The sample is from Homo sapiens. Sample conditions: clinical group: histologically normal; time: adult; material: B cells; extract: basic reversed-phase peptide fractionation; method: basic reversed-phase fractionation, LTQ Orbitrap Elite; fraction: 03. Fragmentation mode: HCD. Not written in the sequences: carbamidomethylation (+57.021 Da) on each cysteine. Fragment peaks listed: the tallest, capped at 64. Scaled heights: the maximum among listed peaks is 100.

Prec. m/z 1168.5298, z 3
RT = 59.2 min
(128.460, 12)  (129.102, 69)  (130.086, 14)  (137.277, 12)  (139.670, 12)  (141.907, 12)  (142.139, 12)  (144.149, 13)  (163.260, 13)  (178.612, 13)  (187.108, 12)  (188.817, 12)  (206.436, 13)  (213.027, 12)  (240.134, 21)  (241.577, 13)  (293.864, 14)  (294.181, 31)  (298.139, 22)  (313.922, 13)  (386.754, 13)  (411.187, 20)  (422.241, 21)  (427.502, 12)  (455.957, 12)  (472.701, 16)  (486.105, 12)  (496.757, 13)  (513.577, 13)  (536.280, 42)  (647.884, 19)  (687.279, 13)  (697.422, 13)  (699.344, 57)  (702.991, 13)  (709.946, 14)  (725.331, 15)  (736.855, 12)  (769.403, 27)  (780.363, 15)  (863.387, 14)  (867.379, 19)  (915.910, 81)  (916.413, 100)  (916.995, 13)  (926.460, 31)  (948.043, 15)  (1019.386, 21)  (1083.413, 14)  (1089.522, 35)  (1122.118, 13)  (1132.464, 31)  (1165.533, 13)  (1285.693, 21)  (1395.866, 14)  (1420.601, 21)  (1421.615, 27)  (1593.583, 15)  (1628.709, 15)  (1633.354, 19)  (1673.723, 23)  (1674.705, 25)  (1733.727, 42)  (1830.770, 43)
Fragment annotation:
294.181  y2 +FK
422.241  y3 +Q
536.280  y4 +N
699.344  y5 +Y
926.460  y7 +NL
1089.522  y8 +Y
867.379  y14 2+
915.910  y15 2+ +P
187.108  b2 +VS
769.403  b7
780.363  b15 2+
129.102  y1-H2O
130.086  y1-NH3
298.139  b3-H2O
411.187  int PPSE
916.413  y15 2+ iso1
Top hit: VSEKPLDGTTSTDNNNPPSESEDYNLYNQFK - 90%
Modifications: none
Precursor mass error: +0.8 ppm
Explained intensity: 43%
Cleavages seen: 11 of 30
Protein match: Rab3 GTPase-activating protein catalytic subunit (RAB3GAP1, Q15042)
Organism: Homo sapiens
Observed mass: 3502.568 Da